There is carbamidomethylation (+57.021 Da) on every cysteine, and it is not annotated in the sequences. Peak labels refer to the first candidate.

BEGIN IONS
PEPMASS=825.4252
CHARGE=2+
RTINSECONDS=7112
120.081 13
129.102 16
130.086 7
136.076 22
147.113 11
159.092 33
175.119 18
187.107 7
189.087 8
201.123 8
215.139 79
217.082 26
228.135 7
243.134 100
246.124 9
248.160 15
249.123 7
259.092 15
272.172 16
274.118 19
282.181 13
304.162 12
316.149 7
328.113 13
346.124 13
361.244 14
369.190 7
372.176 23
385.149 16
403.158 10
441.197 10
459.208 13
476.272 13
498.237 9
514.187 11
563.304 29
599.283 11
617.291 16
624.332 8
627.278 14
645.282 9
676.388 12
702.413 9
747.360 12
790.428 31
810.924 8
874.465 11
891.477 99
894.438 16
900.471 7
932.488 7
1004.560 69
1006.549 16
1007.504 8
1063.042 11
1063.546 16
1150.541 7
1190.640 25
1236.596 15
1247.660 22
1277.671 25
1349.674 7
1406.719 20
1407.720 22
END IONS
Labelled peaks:
243.13  b2
891.48  y8
215.14  a2
1004.56  y9
159.09  W immonium
790.43  y7
563.30  y5
217.08  int ES
1277.67  y11
1190.64  y10
372.18  b3
1407.72  y12 iso1
1406.72  y12
274.12  int SW
617.29  a5
129.10  y1-H2O
385.15  int ESW-H2O
259.09  int EE
248.16  y2
627.28  b5-H2O
361.24  y3
346.12  int EES
459.21  b4
476.27  y4
328.11  int EES-H2O
676.39  y6
147.11  y1
403.16  int ESW
441.20  b4-H2O
645.28  b5
246.12  int SW-CO
201.12  int LS
189.09  int ES-CO
130.09  y1-NH3
316.15  int LSD
228.14  int NL
Sequence: IEESWITNLSDLTK isolated at M+1, 0.90
Formula: C73H117N17O26
Theoretical neutral mass: 1647.8356 Da
Matched intensity: 72%
Stretches of unproven order: I1-E2

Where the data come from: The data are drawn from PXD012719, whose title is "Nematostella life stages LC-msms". Organism(s): Nematostella vectensis. The digestion used trypsin. Peptides were fragmented with HCD and the spectra were recorded on Q Exactive.